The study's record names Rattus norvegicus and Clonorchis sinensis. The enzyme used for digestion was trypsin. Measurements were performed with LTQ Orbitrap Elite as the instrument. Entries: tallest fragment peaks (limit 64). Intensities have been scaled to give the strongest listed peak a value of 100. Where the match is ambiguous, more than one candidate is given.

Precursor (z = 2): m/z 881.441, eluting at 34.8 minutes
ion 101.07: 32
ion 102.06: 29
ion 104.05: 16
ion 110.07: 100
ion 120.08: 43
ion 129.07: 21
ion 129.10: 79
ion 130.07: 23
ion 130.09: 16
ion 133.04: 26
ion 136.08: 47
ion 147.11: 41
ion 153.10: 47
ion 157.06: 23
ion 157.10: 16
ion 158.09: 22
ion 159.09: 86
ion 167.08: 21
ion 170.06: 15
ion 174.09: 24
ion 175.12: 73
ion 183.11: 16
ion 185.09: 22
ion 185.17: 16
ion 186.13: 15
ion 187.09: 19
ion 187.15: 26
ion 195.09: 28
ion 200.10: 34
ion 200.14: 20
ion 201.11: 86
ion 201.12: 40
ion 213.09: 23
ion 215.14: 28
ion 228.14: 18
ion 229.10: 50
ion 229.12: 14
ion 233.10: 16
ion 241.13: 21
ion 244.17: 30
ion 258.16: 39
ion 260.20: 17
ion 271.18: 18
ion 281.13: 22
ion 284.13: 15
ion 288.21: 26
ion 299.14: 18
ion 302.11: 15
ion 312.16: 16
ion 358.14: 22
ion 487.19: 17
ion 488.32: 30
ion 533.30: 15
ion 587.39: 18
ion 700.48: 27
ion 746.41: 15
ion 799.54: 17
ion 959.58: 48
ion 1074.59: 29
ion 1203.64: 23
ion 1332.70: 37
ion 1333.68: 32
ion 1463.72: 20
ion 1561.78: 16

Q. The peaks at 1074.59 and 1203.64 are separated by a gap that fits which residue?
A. gap=129.05; residue=glutamate (E); residue mass=129.04

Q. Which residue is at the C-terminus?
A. It is arginine (R).

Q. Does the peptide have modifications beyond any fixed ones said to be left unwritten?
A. Modified: yes (carbamidomethylation on C8).

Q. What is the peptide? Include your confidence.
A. NSPMEEDC[+57.0215]VLVTVLR
ID confidence: very strong
Other possibilities: n/a

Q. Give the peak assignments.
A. [(102.06, "immonium E"), (104.05, "immonium M"), (133.04, "immonium C(cam)"), (158.09, "y1-NH3"), (174.09, "a2"), (175.12, "y1"), (271.18, "y2-NH3"), (281.13, "b3-H2O"), (288.21, "y2"), (299.14, "b3"), (358.14, "internal-PME"), (487.19, "internal-PMEE"), (488.32, "y4"), (587.39, "y5"), (700.48, "y6"), (799.54, "y7"), (959.58, "y8"), (1074.59, "y9"), (1203.64, "y10"), (1332.70, "y11"), (1463.72, "y12")]